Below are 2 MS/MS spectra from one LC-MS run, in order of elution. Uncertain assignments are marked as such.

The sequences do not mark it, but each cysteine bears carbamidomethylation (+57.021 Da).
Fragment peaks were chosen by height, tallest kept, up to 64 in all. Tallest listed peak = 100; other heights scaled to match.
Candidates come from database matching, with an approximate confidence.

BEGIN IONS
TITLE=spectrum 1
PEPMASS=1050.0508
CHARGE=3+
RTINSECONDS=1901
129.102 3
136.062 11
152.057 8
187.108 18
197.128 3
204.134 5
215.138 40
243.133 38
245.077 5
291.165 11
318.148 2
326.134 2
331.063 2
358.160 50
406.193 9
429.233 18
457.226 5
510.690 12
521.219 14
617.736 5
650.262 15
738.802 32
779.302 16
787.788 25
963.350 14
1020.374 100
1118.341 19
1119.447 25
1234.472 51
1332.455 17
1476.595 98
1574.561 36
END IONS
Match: no peptide assigned

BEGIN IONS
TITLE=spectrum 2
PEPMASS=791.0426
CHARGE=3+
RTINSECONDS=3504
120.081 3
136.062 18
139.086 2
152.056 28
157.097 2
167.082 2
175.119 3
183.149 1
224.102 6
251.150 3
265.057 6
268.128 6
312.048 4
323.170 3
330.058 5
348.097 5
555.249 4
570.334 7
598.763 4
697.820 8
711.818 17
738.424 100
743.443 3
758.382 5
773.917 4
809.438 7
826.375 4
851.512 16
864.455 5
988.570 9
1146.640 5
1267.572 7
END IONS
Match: unassigned

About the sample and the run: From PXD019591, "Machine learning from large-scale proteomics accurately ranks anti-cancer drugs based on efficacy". The sample derives from Homo sapiens. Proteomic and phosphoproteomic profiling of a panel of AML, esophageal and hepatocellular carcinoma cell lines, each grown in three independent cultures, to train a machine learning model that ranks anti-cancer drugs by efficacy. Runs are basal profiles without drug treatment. Sample conditions: material: cancer cell line. Proteins were proteolysed with trypsin. Instrument | Q Exactive Plus.